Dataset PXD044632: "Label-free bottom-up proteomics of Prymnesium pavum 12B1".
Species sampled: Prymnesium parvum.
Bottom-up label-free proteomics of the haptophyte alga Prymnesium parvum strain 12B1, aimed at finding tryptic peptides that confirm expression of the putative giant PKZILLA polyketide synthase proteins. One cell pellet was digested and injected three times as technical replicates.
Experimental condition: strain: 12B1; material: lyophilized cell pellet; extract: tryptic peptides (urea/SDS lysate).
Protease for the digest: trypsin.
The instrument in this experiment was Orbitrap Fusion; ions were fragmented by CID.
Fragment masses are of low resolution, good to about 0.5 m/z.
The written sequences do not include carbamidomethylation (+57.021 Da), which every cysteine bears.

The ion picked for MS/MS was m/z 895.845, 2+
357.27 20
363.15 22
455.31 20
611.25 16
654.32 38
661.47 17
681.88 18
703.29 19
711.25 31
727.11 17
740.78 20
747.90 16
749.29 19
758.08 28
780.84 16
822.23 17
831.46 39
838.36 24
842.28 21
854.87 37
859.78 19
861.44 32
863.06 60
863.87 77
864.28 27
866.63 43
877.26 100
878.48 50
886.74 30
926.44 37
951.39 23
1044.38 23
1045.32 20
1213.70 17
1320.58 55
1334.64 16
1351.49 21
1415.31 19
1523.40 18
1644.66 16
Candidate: YM[Oxidation]CPCHGSQYDATGK (strong, 90%)
PTMs: oxidation on M2
Calculated monoisotopic mass: 1789.6858 Da
Explained intensity: 19%
Annotated peaks: {"y12": 1320.58, "y6": 654.32, "y9": 926.44, "prec-H2O++": 886.74, "y13++": 740.78, "b11": 1415.31, "b14": 1644.66}